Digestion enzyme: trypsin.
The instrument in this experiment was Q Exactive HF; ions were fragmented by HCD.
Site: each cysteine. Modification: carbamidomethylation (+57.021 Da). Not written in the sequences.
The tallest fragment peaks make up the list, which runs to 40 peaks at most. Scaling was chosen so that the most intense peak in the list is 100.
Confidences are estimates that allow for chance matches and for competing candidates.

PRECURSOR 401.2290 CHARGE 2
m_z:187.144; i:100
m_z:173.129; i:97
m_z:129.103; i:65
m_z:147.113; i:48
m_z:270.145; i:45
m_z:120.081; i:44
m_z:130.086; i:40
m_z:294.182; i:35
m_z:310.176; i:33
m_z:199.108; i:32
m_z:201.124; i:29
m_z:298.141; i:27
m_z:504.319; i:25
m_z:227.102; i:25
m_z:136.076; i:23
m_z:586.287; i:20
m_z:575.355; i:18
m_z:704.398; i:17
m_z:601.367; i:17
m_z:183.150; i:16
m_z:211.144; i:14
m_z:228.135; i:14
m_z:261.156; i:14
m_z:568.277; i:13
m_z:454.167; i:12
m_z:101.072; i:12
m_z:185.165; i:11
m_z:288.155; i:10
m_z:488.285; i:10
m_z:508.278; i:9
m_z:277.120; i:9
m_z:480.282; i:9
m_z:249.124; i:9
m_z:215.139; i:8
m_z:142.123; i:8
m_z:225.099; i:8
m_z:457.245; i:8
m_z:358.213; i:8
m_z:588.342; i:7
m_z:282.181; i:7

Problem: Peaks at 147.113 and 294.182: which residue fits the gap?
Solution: The two peaks differ by 147.069; this matches phenylalanine (F), residue mass 147.068.

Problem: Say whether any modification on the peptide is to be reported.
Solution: None to report.

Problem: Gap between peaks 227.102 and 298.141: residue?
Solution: Spacing 71.039 -> alanine (A), residue mass 71.037.

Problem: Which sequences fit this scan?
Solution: PEAPIFK
P(correct): 98%

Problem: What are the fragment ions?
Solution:
| m/z | ion |
|---|---|
| 120.081 | imm. F |
| 129.103 | y1-H2O |
| 130.086 | y1-NH3 |
| 147.113 | y1 |
| 199.108 | a2 |
| 227.102 | b2 |
| 270.145 | a3 |
| 282.181 | API internal |
| 294.182 | y2 |
| 298.141 | b3 |
| 358.213 | PIF internal |
| 480.282 | a5 |
| 504.319 | y4 |
| 508.278 | b5 |
| 575.355 | y5 |
| 704.398 | y6 |

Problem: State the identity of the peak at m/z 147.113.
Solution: The peak at m/z 147.113 is assigned to y1, which represents the last residue (K), charge 1+.

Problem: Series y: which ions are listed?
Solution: y1, y2, y4, y5 and y6.